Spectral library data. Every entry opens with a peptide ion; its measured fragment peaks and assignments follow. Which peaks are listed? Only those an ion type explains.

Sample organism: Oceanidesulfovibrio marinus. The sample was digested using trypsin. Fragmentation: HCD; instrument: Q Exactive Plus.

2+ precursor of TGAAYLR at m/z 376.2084
650.361, 79% <y6>
593.340, 78% <y5>
522.303, 83% <y4>
451.264, 33% <y3>
230.113, 21% <b3>
175.119, 73% <y1>
159.076, 100% <b2>
158.092, 21% <y1-NH3>
112.087, 19% <Imm-R-NH3>
Probability correct: 99%

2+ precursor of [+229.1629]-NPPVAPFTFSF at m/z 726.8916
1053.592, 8% <b8>
1035.583, 13% <b8-H2O>
952.546, 8% <b7>
924.551, 4% <a7>
745.354, 4% <y6>
708.424, 100% <b5>
680.430, 8% <a5>
637.387, 27% <b4>
609.393, 5% <a4>
441.266, 5% <b2>
365.218, 6% <internal-PPVA>
346.176, 17% <internal-PFT>
344.213, 22% <b1>
336.156, 4% <internal-TFS>
328.165, 54% <internal-PFT-H2O>
294.181, 2% <internal-PPV>
253.118, 20% <y2>
249.123, 8% <internal-FT>
245.128, 12% <internal-PF>
235.108, 16% <y2-H2O>
230.170, 17% <intact tag>
221.128, 8% <internal-FT-CO>
217.134, 10% <internal-PF-CO>
169.098, 3% <internal-AP>
166.086, 11% <y1>
120.081, 69% <Imm-F>
Probability correct: 99%

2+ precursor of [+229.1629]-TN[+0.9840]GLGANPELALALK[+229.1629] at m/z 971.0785
1610.938, 3% <y14>
1565.878, 3% <b14>
1495.904, 32% <y13>
1452.793, 4% <b13>
1381.752, 3% <b12>
1325.799, 3% <y11>
1084.552, 3% <b9>
1083.696, 12% <y8>
962.569, 9% <p-NH3^2>
962.072, 7% <p-H2O^2>
858.451, 13% <b7>
857.601, 4% <y6>
744.518, 6% <y5>
744.409, 5% <b6>
673.479, 7% <y4>
673.374, 5% <b5>
616.350, 5% <b4>
599.320, 3% <b4-NH3>
560.396, 12% <y3>
503.266, 3% <b3>
489.359, 11% <y2>
446.244, 100% <b2>
376.275, 20% <y1>
340.186, 3% <internal-PEL>
331.217, 12% <b1>
303.222, 2% <a1>
230.170, 18% <intact tag>
227.102, 6% <internal-PE>
Probability correct: 99%